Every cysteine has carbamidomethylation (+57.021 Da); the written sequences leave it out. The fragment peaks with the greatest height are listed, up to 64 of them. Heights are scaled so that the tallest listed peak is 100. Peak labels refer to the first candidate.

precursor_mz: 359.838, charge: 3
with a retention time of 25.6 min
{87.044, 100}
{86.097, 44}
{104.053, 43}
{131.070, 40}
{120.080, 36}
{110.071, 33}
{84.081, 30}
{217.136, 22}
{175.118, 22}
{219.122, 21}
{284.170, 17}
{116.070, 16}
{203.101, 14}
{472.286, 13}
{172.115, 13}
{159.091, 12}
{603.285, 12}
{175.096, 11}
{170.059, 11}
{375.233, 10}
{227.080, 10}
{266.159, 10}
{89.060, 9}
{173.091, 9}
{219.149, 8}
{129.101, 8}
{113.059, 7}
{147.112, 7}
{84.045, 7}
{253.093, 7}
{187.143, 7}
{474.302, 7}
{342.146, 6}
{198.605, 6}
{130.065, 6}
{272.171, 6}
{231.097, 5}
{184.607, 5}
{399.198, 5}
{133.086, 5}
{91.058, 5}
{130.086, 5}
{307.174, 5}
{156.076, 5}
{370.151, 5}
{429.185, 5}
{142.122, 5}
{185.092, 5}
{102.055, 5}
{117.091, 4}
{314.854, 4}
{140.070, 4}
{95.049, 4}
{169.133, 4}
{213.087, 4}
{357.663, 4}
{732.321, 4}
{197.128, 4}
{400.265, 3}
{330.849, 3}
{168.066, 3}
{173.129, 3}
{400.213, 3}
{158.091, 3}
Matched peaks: 84.045 is E-H2O immonium, 84.081 is K-NH3 immonium, 86.097 is L/I immonium, 102.055 is E immonium, 104.053 is M immonium, 110.071 is H immonium, 120.080 is F immonium, 129.101 is y(1)-H2O, 130.086 is y(1)-NH3, 147.112 is y(1), 217.136 is a(2), 266.159 is y(2)-H2O, 284.170 is y(2), 357.663 is y(6)-H2O²⁺, 399.198 is y(3), 603.285 is y(5), 732.321 is y(6)
ID: MLTEGFDHK
Est. probability: 0.99
Mods: none | Matched intensity: 38% | From protein: Putative helicase (NITMOv2_3787, A0A0K2GGT4) | Protein positions: 343-351 | Organism: Nitrospira moscoviensis

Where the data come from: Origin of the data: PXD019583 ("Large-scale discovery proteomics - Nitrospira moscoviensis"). Species: Nitrospira moscoviensis. Sample details: run type: fraction series; strain: M-1; genome: NZ_CP011801.1; material: cells; medium: NOB mineral salts medium with nitrite; setting: membrane bioreactor, steady state; extract: soluble protein fraction, high pH reversed-phase fractionated; fraction: high pH fraction 8. The protease used was trypsin. Analysis was carried out on Q Exactive.